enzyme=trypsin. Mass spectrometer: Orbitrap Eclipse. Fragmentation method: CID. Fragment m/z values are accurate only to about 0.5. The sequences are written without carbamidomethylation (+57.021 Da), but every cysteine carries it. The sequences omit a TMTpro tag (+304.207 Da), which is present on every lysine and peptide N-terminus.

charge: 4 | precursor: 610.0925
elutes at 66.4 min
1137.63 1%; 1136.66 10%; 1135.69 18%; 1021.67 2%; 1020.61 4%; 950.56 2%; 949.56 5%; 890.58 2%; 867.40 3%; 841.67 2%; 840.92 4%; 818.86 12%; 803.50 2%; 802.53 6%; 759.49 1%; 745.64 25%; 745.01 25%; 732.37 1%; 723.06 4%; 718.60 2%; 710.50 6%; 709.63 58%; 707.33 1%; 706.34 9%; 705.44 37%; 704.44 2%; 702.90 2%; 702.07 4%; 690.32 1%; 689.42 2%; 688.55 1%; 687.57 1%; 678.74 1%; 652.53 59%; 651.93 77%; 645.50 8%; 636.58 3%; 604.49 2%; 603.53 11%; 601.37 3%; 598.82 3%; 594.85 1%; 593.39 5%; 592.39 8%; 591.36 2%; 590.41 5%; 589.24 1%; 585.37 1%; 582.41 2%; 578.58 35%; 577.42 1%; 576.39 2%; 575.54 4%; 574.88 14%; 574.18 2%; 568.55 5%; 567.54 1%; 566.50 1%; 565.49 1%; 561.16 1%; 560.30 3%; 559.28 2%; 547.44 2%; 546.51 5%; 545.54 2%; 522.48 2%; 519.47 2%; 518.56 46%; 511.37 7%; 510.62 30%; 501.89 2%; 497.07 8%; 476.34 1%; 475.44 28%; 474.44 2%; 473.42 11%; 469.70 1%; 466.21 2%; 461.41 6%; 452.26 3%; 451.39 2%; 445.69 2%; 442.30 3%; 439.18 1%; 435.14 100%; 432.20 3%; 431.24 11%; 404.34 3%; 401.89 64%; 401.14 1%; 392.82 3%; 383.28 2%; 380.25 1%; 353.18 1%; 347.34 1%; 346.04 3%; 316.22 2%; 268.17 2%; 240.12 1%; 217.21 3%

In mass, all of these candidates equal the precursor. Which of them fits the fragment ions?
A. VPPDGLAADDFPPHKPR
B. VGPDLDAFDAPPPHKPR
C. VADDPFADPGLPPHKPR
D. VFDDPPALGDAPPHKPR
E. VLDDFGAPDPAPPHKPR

VADDPFADPGLPPHKPR (C).

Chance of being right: 0.99
Peak assignments: 401.89: b5^2 | 404.34: b1 | 435.14: y9^3 | 473.42: y10^3 | 475.44: b2 | 476.34: b2 iso1 | 518.56: y6^2 | 568.55: b8^2 | 574.88: y7^2 | 578.58: y13^3 | 590.41: b3 | 591.36: b3 iso1 | 603.53: y8^2 | 645.50: b10^2 | 651.93: y9^2 | 702.07: b11^2 | 705.44: b4 | 706.34: b4 iso1 | 709.63: y10^2 | 745.01: y11^2 | 802.53: b5 | 803.50: b5 iso1 | 818.86: y12^2 | 841.67: y4 | 949.56: b6 | 950.56: b6 iso1 | 1020.61: b7 | 1021.67: b7 iso1 | 1135.69: b8 | 1136.66: b8 iso1